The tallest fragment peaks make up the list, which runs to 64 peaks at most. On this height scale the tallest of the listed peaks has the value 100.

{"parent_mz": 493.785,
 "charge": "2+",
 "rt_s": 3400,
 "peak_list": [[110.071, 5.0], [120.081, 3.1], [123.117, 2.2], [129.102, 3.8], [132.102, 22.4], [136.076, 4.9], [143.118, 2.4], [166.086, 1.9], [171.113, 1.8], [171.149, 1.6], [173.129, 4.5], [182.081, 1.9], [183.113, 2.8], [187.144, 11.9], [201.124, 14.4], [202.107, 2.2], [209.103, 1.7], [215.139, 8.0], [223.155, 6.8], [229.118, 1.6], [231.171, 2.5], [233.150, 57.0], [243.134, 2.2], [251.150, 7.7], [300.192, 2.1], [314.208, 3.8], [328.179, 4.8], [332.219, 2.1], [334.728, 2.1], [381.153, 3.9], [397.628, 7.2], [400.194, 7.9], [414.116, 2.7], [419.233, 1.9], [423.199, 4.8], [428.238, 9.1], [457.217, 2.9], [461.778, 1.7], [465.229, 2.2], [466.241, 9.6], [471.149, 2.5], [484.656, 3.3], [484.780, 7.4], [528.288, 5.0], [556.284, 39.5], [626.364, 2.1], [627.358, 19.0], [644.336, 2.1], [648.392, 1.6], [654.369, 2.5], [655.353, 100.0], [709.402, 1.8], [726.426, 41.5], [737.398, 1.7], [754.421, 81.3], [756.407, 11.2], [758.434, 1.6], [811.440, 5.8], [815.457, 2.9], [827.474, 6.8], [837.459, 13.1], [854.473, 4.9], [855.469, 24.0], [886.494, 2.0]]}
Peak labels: 132.102 y1; 173.129 internal-VT-CO; 183.113 internal-VT-H2O; 201.124 internal-VT; 215.139 y2-H2O; 233.150 y2; 300.192 internal-VVT; 314.208 y3-H2O; 328.179 b6++; 332.219 y3; 400.194 b3; 419.233 b8-H2O++; 428.238 b8++; 457.217 b4; 484.780 parent-H2O++; 528.288 a5; 556.284 b5; 627.358 a6; 655.353 b6; 726.426 a7; 737.398 b7-NH3; 754.421 b7; 827.474 a8; 837.459 b8-H2O; 855.469 b8
Peptide: RQDGVVVTI
Certainty: 99%
Modified residues: none | Elemental formula: C42H75N13O14 | Calculated monoisotopic mass: 985.5556 Da | Matched intensity: 77% | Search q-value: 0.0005 | Species: Homo sapiens | Order not fixed by the main ion series: R1-D3

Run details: organism=Homo sapiens. Conditions of this sample: extract: HLA-I bound peptides (immunoprecipitation). Protease digestion: not performed. Peptides were fragmented with HCD and the spectra were recorded on Orbitrap Fusion Lumos.